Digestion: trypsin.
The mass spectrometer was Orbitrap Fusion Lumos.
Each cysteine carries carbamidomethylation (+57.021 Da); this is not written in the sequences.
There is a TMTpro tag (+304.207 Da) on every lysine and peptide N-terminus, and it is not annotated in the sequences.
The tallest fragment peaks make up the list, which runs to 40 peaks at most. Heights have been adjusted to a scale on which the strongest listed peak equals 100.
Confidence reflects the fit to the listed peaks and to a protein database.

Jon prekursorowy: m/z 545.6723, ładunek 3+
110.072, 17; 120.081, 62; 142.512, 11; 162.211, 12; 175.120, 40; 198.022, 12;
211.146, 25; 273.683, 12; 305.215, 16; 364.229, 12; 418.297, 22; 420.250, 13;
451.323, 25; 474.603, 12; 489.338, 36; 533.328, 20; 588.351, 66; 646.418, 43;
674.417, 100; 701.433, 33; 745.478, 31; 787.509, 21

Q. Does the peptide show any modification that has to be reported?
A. No, nothing to report.

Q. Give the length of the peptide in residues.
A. 13 residues in total.

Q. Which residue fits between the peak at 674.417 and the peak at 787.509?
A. The residue mass of leucine or isoleucine (L/I) is 113.084, which matches the gap of 113.092.

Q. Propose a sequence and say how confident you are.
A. LAGQIFLGGSIVR
Posterior probability: 99%

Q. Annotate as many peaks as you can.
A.
- 120.081: imm(F)
- 175.120: y_1
- 305.215: intact tag
- 418.297: b_1
- 489.338: b_2
- 588.351: y_6
- 674.417: b_4
- 701.433: y_7
- 787.509: b_5

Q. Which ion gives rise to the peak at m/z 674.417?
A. m/z 674.417 corresponds to b_4, i.e. the first 4 residues (LAGQ), charge 1+.

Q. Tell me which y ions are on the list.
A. y1, y6 and y7.

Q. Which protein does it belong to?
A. Methanethiol oxidase (Selenbp1, P17563), residues 345 to 357.